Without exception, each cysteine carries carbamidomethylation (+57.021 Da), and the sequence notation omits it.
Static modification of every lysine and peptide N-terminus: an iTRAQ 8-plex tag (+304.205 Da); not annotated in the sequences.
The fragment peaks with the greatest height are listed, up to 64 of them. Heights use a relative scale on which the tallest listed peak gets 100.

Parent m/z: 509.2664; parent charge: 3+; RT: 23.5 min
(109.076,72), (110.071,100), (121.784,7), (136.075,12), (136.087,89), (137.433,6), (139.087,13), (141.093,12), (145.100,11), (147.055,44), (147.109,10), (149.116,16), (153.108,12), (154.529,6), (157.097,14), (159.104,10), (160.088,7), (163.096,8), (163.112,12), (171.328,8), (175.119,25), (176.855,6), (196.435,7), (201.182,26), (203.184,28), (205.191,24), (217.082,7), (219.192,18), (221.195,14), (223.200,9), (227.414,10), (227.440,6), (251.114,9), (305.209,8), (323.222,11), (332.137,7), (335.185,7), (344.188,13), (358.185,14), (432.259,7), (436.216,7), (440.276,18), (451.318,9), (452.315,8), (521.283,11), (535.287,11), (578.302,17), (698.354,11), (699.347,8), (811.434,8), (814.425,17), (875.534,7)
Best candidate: SEGHLYVSSSR
Chance of being right: 0.99
Modifications: only the fixed ones | Formula: C58[13C]7H104N19[15N]O22 | Intensity explained: 25% | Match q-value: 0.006 | Precursor neutral mass: 1524.777 Da | Residues whose order the peaks leave open: S1-E2
Peaks accounted for: 110.071 = imm. H, 175.119 = y1, 578.302 = b3, 358.185 = b4^2, 136.075 = imm. Y, 698.354 = y6, 535.287 = y5, 521.283 = b2, 811.434 = y7, 436.216 = y4

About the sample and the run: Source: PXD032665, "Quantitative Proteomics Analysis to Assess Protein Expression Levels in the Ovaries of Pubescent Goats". This sample is of Capra hircus origin. The sample: strain: Anhui white goat; material: ovary; itraq mix: prepubertal and pubertal ovaries. Proteins were proteolysed with trypsin. Tandem mass spectra were obtained on Q Exactive HF.